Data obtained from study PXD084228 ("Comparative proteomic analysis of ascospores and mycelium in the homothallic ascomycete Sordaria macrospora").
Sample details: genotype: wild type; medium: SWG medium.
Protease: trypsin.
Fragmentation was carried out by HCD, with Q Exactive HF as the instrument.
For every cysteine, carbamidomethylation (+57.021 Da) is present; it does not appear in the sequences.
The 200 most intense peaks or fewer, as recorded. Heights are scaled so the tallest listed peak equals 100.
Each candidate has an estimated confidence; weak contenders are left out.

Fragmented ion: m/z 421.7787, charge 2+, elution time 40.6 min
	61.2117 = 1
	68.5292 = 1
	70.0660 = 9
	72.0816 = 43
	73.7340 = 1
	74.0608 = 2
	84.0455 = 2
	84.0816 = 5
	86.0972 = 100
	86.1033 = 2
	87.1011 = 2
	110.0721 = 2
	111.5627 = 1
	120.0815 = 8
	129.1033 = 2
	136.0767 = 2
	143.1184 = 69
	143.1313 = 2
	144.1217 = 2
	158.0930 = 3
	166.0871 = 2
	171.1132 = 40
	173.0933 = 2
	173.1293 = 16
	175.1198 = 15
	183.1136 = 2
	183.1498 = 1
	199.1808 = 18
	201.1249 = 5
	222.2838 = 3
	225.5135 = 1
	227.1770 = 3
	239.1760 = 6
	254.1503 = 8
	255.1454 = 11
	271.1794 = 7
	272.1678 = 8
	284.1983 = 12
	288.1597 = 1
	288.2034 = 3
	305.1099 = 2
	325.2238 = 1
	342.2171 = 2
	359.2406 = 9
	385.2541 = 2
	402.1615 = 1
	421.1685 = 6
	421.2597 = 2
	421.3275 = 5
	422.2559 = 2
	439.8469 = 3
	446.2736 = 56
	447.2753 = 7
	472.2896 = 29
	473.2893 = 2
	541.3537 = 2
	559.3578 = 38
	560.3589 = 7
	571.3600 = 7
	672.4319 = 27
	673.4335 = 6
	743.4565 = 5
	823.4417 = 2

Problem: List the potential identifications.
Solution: GLLLSAIR [0.99]

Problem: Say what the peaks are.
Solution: 86.10 = immonium L/I; 87.10 = immonium L/I iso1; 143.12 = a_2; 144.12 = a_2 iso1; 158.09 = y_1-NH3; 171.11 = b_2; 173.13 = internal LS-CO; 175.12 = y_1; 183.11 = internal LS-H2O; 199.18 = internal LL-CO; 201.12 = internal LS; 227.18 = internal LL; 271.18 = y_2-NH3; 284.20 = b_3; 288.20 = y_2; 342.22 = y_3-NH3; 359.24 = y_3; 446.27 = y_4; 447.28 = y_4 iso1; 559.36 = y_5; 560.36 = y_5 iso1